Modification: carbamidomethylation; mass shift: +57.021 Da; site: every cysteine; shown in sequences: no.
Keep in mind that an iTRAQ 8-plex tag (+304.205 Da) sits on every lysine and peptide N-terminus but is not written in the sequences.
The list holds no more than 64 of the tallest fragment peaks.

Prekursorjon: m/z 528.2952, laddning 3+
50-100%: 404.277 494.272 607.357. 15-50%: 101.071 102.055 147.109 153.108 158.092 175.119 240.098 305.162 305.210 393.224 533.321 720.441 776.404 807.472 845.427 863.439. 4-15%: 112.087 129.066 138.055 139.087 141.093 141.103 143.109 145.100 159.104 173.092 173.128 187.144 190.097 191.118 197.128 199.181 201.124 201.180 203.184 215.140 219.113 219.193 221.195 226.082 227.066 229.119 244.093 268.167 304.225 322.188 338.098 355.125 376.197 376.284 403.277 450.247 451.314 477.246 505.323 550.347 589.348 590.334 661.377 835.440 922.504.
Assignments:
y1: 175.119
y2: 322.188
y3: 393.224
y4: 494.272
y5: 607.357
y6: 720.441
y7: 807.472
y8: 922.504
b1: 404.277
b2: 533.321
b3: 661.377
b4: 776.404
b5: 863.439
y1-NH3: 158.092
y2-NH3: 305.162
y3-NH3: 376.197
y4-NH3: 477.246
y5-H2O: 589.348
y5-NH3: 590.334
b5-H2O: 845.427
a1: 376.284
a2: 505.323
a5: 835.440
internal-TA: 173.092
internal-SL-CO: 173.128
internal-LT-CO: 187.144
internal-AF-CO: 191.118
internal-LT-H2O: 197.128
internal-SL: 201.124
internal-LT: 215.140
internal-AF: 219.113
internal-QD: 244.093
immonium Q: 101.071
immonium E: 102.055
immonium R-NH3: 112.087
Proposed peptide: VEQDSLLTAFR
P(correct): 0.99
Precursor error: -2.0 ppm
Bonds covered: 10 of 10
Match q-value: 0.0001
Measured neutral mass: 1581.864 Da
Order not shown by the fragments: none

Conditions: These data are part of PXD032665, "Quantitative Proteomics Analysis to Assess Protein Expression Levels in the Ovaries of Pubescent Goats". The sample derives from Capra hircus. The sample: strain: Anhui white goat; material: ovary; itraq mix: prepubertal and pubertal ovaries. Cleavage enzyme: trypsin. Recorded on Q Exactive HF.